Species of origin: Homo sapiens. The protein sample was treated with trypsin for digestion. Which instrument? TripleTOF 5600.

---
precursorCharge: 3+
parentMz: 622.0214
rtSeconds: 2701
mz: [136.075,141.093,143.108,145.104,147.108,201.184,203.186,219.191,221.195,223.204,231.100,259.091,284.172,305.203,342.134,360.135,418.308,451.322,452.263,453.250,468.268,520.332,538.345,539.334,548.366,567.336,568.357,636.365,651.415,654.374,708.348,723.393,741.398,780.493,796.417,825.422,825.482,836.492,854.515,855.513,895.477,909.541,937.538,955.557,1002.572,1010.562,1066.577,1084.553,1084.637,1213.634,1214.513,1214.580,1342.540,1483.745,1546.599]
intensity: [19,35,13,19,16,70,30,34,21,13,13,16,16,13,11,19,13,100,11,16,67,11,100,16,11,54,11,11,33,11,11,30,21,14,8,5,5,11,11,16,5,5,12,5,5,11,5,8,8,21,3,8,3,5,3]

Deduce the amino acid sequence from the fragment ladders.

The precursor, m/z 622.0214 with charge state 3+, has neutral mass 1863.042 Da.

y series, C-terminal residue first, counted from water plus a proton (19.018):
y1 451.322: +432.304 = K(+304.21)
y2 538.345: +87.023 = S
y? 1010.562: +472.217 = residues left unassigned
The gap from the last y ion to the whole peptide (MH+) is 853.49, which corresponds to residues left unassigned

From a start of one proton (1.007), the b ions read from the N-terminal end:
b1 468.268: +467.261 = Y with the terminal +304.21
b2 567.336: +99.068 = V
b3 654.374: +87.038 = S
b4 741.398: +87.024 = S
b? 1213.634: +472.236 = residues left unassigned
The gap from the last b ion to the whole peptide (MH+, less water) is 632.41, which corresponds to residues left unassigned

Across the two ladders, b 741.398 to the complement of y 1010.562: 113.10 = L/I
Across the two ladders, b 1213.634 to the complement of y 1010.562: 359.14 = residues left unassigned
Across the two ladders, b 1213.634 to the complement of y 538.345: 113.08 = L/I

Partial sequence: (itraq8)-YVSSL[359.14 Da]LSK(itraq8). I and L are not distinguished.

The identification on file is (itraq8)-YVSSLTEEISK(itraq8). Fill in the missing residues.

359.14 Da is TEE, whose residues add up to 359.133.
The whole peptide comes to 1863.045 Da, against 1863.042 measured.

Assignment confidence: confident, 99%
What each peak is:
451.322,y1
538.345,y2
1010.562,y6
468.268,b1
567.336,b2
654.374,b3
741.398,b4
955.557,b6
1213.634,b8
520.332,y2-H2O
636.365,b3-H2O
723.393,b4-H2O
836.492,b5-H2O
937.538,b6-H2O
1066.577,b7-H2O
259.091,int. EE
360.135,int. TEE
136.075,immonium Y